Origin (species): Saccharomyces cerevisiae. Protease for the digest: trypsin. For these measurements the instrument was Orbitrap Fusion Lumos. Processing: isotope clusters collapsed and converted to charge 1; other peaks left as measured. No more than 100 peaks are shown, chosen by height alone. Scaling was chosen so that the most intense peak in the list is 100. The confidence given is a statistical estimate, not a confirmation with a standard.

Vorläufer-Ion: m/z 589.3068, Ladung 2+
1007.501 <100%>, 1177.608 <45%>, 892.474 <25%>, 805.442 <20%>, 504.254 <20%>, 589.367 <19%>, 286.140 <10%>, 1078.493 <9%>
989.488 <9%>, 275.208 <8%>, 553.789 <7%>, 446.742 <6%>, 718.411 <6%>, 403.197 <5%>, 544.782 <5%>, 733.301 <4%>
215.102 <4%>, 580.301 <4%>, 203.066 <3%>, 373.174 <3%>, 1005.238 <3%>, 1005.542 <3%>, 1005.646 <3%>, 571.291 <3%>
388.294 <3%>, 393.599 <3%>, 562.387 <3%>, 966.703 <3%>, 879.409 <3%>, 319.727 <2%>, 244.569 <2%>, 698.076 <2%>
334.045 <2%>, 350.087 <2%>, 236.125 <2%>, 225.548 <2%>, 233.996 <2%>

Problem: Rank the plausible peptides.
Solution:
- AVDSSESNLKK 99%

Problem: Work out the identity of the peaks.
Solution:
- 203.066: int(DS)
- 215.102: int(VD)
- 275.208: y(2)
- 286.140: b(3)
- 373.174: b(4)
- 388.294: y(3)
- 446.742: y(8)^2
- 504.254: y(9)^2
- 544.782: y(10)-H2O^2
- 553.789: y(10)^2
- 580.301: precursor-H2O^2
- 718.411: y(6)
- 805.442: y(7)
- 892.474: y(8)
- 989.488: y(9)-H2O
- 1007.501: y(9)
- 1177.608: precursor